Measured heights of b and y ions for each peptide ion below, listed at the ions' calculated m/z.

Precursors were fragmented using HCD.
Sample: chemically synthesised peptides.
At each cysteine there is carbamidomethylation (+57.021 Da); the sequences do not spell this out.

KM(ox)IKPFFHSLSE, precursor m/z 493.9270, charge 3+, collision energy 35
235.092(100) y2+, 148.060(98) y1+, 566.802(49) b9++, 523.286(37) b8++, 276.138(11) b2+, 389.222(11) b3+, 623.344(10) b10++, 517.317(7) b4+, 195.114(5) b3++, 666.860(5) b11++
482.232(4) y8++, 719.336(4) y6+, 963.457(4) y8+, 546.280(3) y9++, 572.267(3) y5+, 908.506(3) b7+, 307.688(2) b5++, 348.177(2) y3+, 454.757(2) b7++, 676.339(2) y11++
866.404(1) y7+

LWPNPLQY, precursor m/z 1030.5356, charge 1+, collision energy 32
520.277(100) y4+, 731.372(58) y6+, 310.140(31) y2+, 300.171(15) b2+, 634.320(7) y5+, 423.224(6) y3+, 917.452(5) y7+, 397.223(3) b3+, 608.319(3) b5+, 721.403(3) b6+
511.266(2) b4+, 849.462(2) b7+

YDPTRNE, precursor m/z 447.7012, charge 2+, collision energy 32
616.305(100) y5+, 308.656(44) y5++, 519.252(27) y4+, 279.098(10) b2+, 731.332(9) y6+, 418.204(6) y3+, 148.060(2) y1+

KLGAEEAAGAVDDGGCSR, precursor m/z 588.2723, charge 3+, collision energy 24
766.278(100) y7+, 898.463(78) b10+, 651.252(36) y6+, 536.225(35) y5+, 827.426(27) b9+, 449.735(24) b10++, 865.347(20) y8+, 433.177(15) y8++, 770.404(14) b8+, 414.217(10) b9++
479.203(10) y4+, 699.367(10) b7+, 997.531(10) b11+, 499.269(9) b11++, 383.643(8) y7++, 556.783(5) b12++, 628.330(5) b6+, 262.151(4) y2+, 422.182(4) y3+, 497.206(4) y10++
614.296(4) b13++, 993.405(4) y10+, 326.129(3) y6++, 350.187(2) b7++, 370.245(2) b4+, 385.706(2) b8++, 468.696(2) y9++, 532.725(2) y11++, 936.384(2) y9+, 1112.558(2) b12+
175.119(1) y1+, 642.807(1) b14++

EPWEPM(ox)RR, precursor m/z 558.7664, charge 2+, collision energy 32
494.245(100) y7++, 175.119(23) y1+, 575.308(12) y4+, 413.182(7) b3+, 445.719(7) y6++, 542.225(7) b4+, 288.158(6) y4++, 227.103(3) b2+, 331.220(3) y2+, 704.351(3) y5+
942.414(3) b7+, 352.679(2) y5++, 890.430(2) y6+

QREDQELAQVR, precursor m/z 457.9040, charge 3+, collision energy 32
473.283(100) y4+, 586.367(49) y5+, 786.338(35) b6+, 529.237(30) b4+, 402.246(27) y3+, 657.295(23) b5+, 715.410(15) y6+, 175.119(11) y1+, 274.187(9) y2+, 329.151(5) b5++
393.672(5) b6++, 237.145(2) y4++, 265.122(2) b4++, 285.167(2) b2+, 414.210(2) b3+, 899.422(2) b7+, 293.687(1) y5++

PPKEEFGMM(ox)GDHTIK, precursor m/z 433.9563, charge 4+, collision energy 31
147.113(100) y1+, 670.352(88) y6+, 409.197(49) y7++, 817.387(42) y7+, 503.228(39) y9++, 498.303(36) y4+, 581.293(36) b5+, 361.245(33) y3+, 545.922(33) y14+++, 260.197(24) y2+
474.717(21) y8++, 818.379(19) y14++, 249.655(17) y4++, 364.684(17) b6++, 576.762(17) y10++, 335.680(14) y6++, 458.194(13) b12+++, 393.195(12) b7++, 613.330(11) y5+, 705.805(11) y12++
785.383(11) b7+, 458.715(10) b8++, 728.361(10) b6+, 769.853(10) y13++, 195.113(6) b2+, 323.208(6) b3+, 513.571(6) y13+++, 618.257(5) b11++, 226.629(4) b4++, 384.844(4) y10+++
916.423(4) b8+, 1005.449(4) y9+, 291.150(3) b5++